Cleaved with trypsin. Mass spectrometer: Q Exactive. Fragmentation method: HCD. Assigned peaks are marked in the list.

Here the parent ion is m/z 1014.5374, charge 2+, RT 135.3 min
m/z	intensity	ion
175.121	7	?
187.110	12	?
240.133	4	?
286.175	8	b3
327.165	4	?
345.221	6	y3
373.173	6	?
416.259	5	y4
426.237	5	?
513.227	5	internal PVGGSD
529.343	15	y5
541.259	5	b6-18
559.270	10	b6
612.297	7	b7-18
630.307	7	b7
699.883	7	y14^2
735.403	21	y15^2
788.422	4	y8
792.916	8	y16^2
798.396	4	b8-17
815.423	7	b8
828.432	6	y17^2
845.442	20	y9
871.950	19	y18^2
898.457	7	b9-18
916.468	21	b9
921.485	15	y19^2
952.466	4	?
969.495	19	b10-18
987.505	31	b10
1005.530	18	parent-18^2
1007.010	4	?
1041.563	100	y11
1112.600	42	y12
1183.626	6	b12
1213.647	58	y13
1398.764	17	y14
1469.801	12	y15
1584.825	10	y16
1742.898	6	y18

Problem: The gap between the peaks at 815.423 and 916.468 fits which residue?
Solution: The residue mass of threonine (T) is 101.048, which matches the gap of 101.045.

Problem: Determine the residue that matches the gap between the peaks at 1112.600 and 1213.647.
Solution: Subtraction gives 101.047, which matches the residue mass of threonine (T) (101.048).

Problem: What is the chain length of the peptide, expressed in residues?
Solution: Residues: 21.

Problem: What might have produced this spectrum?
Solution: SVVSADAK(+57.02)TAPVGGSDLAGLR
Conf.: good

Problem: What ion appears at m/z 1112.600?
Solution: The peak at m/z 1112.600 comes from y12, that is, the last 12 residues (APVGGSDLAGLR), charge 1+.